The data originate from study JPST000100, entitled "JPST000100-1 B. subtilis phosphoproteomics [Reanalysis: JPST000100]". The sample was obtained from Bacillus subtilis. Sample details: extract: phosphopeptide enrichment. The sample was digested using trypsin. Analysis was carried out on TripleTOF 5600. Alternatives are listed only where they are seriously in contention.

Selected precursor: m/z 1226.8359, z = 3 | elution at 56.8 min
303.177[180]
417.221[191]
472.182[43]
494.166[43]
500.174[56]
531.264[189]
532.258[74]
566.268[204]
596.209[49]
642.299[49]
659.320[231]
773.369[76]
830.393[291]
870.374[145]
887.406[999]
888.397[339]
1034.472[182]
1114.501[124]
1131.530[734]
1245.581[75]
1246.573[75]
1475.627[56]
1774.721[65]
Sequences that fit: {"N(+0.98)GGGSGSGGYNEGNSGGGQYFGGGQNDNPFGGNQNNQR": 0.30, "NGGGSGSGGYNEGNSGGGQYFGGGQN(+0.98)DNPFGGNQNNQR": 0.30, "NGGGSGSGGYNEGNSGGGQYFGGGQNDN(+0.98)PFGGNQNNQR": 0.15, "NGGGSGSGGYNEGNSGGGQYFGGGQNDNPFGGNQNNQR isolated at M+1": 0.10}
Protein match: Single-stranded DNA-binding protein A (ssbA, P37455)
Residues: 107-144
Marked peaks under the best match:
- 303.177: y2
- 417.221: y3
- 472.182: internal QNDN
- 500.174: b7-H2O
- 531.264: y4
- 566.268: y10++
- 642.299: y5-NH3
- 659.320: y5
- 773.369: y6
- 830.393: y7
- 870.374: y8-NH3
- 887.406: y8
- 1034.472: y9
- 1114.501: y10-NH3
- 1131.530: y10
- 1245.581: y11